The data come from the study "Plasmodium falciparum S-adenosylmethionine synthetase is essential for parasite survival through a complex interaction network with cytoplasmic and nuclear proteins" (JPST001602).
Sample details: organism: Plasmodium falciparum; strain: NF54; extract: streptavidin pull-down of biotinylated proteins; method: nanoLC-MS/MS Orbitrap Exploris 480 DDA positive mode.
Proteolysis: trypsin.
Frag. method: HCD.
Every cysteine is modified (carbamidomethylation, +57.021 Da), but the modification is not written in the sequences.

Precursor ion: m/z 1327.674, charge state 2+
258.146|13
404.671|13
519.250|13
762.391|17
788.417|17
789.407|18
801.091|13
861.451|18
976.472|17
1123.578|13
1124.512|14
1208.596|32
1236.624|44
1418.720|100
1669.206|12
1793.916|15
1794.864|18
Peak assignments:
  788.42 y7
  1208.60 y11
  1418.72 y13 +PI
  1793.92 y16 +DFI
  519.25 b5
  762.39 b7 +DK
  861.45 b8 +V
  976.47 b9 +D
  1236.62 b11 +FI
  258.15 y2-H2O
Putative peptide: VGYQADKVDFIPISGFEGDNLIEK
Certainty: fairly high, 90%
Also possible: none in contention
Mods: none | Share of listed intensity explained: 74% | Bond coverage: 7 of 23 | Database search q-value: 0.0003 | Measured neutral mass: 2653.333 Da | Residues the ladder does not order: V1-A5, D6-K7, F10-I11, P12-I13, S14-E17, G18-K24